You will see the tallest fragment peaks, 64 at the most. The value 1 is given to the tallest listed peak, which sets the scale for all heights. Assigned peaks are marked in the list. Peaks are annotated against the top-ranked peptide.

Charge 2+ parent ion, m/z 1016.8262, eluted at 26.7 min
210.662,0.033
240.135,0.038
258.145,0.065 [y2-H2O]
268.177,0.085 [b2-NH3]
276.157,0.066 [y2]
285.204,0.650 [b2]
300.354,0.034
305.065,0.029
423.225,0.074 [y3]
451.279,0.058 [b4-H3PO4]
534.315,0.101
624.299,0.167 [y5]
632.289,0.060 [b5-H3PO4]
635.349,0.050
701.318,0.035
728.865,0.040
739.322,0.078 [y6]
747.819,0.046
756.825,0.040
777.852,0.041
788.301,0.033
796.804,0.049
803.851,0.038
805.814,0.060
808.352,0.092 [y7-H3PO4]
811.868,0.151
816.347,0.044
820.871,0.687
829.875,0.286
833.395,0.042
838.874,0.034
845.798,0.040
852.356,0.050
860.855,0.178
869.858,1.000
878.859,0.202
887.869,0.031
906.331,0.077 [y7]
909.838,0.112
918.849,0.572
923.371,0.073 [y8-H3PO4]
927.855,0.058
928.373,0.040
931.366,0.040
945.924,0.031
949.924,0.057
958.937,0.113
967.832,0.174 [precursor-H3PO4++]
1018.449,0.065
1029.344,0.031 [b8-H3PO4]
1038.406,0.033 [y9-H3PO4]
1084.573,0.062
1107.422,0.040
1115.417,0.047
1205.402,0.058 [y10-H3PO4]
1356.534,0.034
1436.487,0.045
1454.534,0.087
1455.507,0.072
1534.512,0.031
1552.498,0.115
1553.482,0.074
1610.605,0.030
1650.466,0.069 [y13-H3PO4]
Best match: RKPS[Phospho]T[Phospho]S[Phospho]DDS[Phospho]DSNFEK
Chance of being right: 98%
Competing matches: -
Modifications: phosphorylation on S4, phosphorylation on T5, phosphorylation on S6 and phosphorylation on S9 | Monoisotopic mass: 2031.6302 Da | Error: +3.7 ppm | Intensity explained: 27% | Bond coverage: 6 of 14 | Taxon: Homo sapiens | Observed mass: 2031.638 Da

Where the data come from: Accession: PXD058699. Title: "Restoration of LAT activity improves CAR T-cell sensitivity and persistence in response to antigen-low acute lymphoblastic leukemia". The sample was prepared from Homo sapiens. Experimental condition: strain: Jurkat (CD22BBz CAR clone) co-incubated with NALM6; material: cells; time: 15 min co-incubation; extract: phosphopeptides (TiO2 and Fe-NTA enrichment); fraction: high pH fraction 6. Digestion was done with trypsin. How were the spectra acquired? On Q Exactive HF-X, using HCD.